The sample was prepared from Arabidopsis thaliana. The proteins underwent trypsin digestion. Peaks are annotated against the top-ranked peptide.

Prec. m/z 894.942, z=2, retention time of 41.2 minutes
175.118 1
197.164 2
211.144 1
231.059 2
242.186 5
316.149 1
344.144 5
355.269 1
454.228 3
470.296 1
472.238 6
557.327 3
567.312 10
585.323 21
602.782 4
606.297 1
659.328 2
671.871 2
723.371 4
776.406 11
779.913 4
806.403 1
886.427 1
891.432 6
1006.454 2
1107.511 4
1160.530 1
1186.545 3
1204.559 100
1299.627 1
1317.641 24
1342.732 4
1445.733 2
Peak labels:
175.118 y1
606.297 y5
776.406 y7
891.432 y8
1006.454 y9
1107.511 y10
1204.559 y11
602.782 y11++
1317.641 y12
659.328 y12++
1445.733 y13
723.371 y13++
779.913 y14++
231.059 b2
344.144 b3
472.238 b4
585.323 b5
1186.545 y11-H2O
1299.627 y12-H2O
454.228 b4-H2O
567.312 b5-H2O
316.149 a3
557.327 a5
886.427 parent-NH3++
211.144 int(LP)
242.186 int(LK)
355.269 int(LKL)
470.296 int(DLKL)
Possible peptides:
  DDLKLPTDDGLTAQMR 0.99
PTMs: none; Formula: C74H125N21O28S; Monoisotopic mass: 1787.8724 Da; Matched intensity: 96%; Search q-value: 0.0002; Order taken from the database: G10-L11, T12-M15